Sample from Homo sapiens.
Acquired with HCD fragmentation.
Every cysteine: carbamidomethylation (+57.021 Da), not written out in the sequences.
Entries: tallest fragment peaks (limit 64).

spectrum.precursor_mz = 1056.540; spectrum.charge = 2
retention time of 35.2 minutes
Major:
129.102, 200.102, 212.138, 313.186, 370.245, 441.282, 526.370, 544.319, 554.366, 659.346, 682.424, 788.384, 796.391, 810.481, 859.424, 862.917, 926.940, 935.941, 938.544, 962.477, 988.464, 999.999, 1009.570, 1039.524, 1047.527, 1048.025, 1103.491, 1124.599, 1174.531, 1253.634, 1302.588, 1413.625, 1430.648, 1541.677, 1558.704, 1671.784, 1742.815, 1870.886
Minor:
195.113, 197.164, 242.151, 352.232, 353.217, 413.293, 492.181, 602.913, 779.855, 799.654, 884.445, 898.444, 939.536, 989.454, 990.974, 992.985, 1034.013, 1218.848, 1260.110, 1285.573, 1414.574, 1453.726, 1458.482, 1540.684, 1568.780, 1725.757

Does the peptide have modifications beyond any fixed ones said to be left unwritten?
No, nothing to report.

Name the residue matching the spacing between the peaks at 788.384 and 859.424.
A difference of 71.040 is observed; it matches alanine (A), residue mass 71.037.

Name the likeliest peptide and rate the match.
KIQALQQQADEAEDRAQGL [almost certain, 99%]

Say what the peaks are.
m/z 544.319: y(5)
m/z 659.346: y(6)
m/z 788.384: y(7)
m/z 859.424: y(8)
m/z 988.464: y(9)
m/z 1103.491: y(10)
m/z 1174.531: y(11)
m/z 1302.588: y(12)
m/z 1430.648: y(13)
m/z 1558.704: y(14)
m/z 779.855: y(14)++
m/z 1671.784: y(15)
m/z 1742.815: y(16)
m/z 1870.886: y(17)
m/z 935.941: y(17)++
m/z 370.245: b(3)
m/z 441.282: b(4)
m/z 554.366: b(5)
m/z 682.424: b(6)
m/z 810.481: b(7)
m/z 938.544: b(8)
m/z 1009.570: b(9)
m/z 1124.599: b(10)
m/z 1253.634: b(11)
m/z 1453.726: b(13)
m/z 862.917: b(15)++
m/z 898.444: b(16)++
m/z 962.477: b(17)++
m/z 990.974: b(18)++
m/z 1285.573: y(12)-NH3
m/z 1413.625: y(13)-NH3
m/z 1540.684: y(14)-H2O
m/z 1541.677: y(14)-NH3
m/z 926.940: y(17)-H2O++
m/z 352.232: b(3)-H2O
m/z 353.217: b(3)-NH3
m/z 526.370: a(5)
m/z 1047.527: parent-H2O++
m/z 1048.025: parent-NH3++
m/z 200.102: internal-QA
m/z 242.151: internal-IQ
m/z 313.186: internal-IQA

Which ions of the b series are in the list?
b3, b4, b5, b6, b7, b8, b9, b10, b11, b13, b15, b16, b17 and b18.

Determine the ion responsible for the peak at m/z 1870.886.
The identity of the m/z 1870.886 peak is y(17): the last 17 residues (QALQQQADEAEDRAQGL), charge 1+.

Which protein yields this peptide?
Tropomyosin alpha-4 chain (TPM4, P67936), residues 13 to 31.

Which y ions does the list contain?
y5, y6, y7, y8, y9, y10, y11, y12, y13, y14, y15, y16 and y17.